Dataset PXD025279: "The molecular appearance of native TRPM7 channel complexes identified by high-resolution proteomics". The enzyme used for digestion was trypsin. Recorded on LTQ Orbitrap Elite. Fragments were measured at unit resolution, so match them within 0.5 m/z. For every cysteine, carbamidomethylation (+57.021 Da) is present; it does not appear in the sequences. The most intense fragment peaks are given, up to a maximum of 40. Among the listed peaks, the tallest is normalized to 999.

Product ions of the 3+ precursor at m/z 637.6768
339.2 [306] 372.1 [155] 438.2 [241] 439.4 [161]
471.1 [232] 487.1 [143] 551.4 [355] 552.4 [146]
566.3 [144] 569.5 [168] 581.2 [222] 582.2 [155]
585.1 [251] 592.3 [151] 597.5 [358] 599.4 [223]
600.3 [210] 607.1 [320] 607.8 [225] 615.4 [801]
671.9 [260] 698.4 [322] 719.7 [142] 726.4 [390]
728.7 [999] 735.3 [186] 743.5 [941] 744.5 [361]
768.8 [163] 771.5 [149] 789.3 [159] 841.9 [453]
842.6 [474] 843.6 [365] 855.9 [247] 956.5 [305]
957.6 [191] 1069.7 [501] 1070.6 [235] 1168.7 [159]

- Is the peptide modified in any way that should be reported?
  None to report.

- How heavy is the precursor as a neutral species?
  Neutral mass: 1910.009 Da; formula: (m/z − 1.00728) × 3.

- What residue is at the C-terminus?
  K, that is, lysine.

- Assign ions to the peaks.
  339.2 -> b3-H2O, 438.2 -> b4-H2O, 569.5 -> b5, 585.1 -> b12^2, 607.1 -> y13^2, 615.4 -> y6, 671.9 -> y14^2, 698.4 -> b6, 726.4 -> b15^2, 728.7 -> y15^2, 743.5 -> y7, 744.5 -> y7 isotope, 841.9 -> y17^2, 956.5 -> b10, 957.6 -> b10 isotope, 1069.7 -> y11 or b11, 1168.7 -> b12

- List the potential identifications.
    EVQVLESGGGLVQPGNSLK (confident, 99%)

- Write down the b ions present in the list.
  b5, b6, b10, b12 and b15.